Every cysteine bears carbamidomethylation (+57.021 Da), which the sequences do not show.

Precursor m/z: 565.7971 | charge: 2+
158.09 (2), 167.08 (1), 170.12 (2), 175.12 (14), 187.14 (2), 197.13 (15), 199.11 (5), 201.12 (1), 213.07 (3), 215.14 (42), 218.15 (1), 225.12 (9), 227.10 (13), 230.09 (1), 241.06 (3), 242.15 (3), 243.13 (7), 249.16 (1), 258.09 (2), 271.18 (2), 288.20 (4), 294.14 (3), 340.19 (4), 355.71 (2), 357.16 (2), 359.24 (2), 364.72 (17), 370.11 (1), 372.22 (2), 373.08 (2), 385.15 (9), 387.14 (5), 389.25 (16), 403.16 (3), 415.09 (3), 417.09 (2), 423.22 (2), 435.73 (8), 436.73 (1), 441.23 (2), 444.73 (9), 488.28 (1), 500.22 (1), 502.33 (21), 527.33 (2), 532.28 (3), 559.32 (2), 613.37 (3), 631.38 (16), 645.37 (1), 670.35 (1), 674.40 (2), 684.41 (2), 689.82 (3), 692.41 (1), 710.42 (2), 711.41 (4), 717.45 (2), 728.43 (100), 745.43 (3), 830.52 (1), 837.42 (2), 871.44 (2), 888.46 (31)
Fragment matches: 175.12 -> y1 +R; 288.20 -> y2 +L; 389.25 -> y3 +T; 502.33 -> y4 +I; 631.38 -> y5 +E; 728.43 -> y6 +P; 364.72 -> y6 2+; 888.46 -> y7 +C; 444.73 -> y7 2+; 243.13 -> b2 +EI; 403.16 -> b3 +C; 500.22 -> b4 +P; 158.09 -> y1-NH3; 271.18 -> y2-NH3; 372.22 -> y3-NH3; 613.37 -> y5-H2O; 710.42 -> y6-H2O; 711.41 -> y6-NH3; 355.71 -> y6-H2O 2+; 871.44 -> y7-NH3; 435.73 -> y7-H2O 2+; 225.12 -> b2-H2O; 385.15 -> b3-H2O; 215.14 -> a2; 199.11 -> PE-CO internal; 227.10 -> PE internal; 230.09 -> CP-CO internal; 258.09 -> CP internal; 340.19 -> PEI internal; 387.14 -> CPE internal; 441.23 -> PEIT internal
Candidates, best first: {"EICPEITLR": 0.99}
Chemical formula: C48H83N13O16S | Calculated mass: 1129.5801 Da | Intensity explained: 82% | Backbone bonds with an ion: 7 of 8 | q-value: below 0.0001 | Protein match: Ribosomal protein uS12 methylthiotransferase RimO (rimO, Q5LUV8) | Position in protein: 317-325 | Protein's organism: Ruegeria pomeroyi | Residues whose order the peaks leave open: E1-I2

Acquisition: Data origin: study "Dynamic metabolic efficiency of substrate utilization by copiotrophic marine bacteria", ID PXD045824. Species in the dataset: Alteromonas macleodii and Ruegeria pomeroyi DSS-3. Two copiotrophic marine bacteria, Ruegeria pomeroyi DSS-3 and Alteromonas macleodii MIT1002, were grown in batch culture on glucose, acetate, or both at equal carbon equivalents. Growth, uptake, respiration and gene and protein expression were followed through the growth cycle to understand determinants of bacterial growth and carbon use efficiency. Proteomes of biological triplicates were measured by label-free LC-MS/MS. Conditions of this sample: strain: DSS-3; material: cells; medium: acetate. Cleaved with trypsin. The instrument used was Orbitrap Fusion.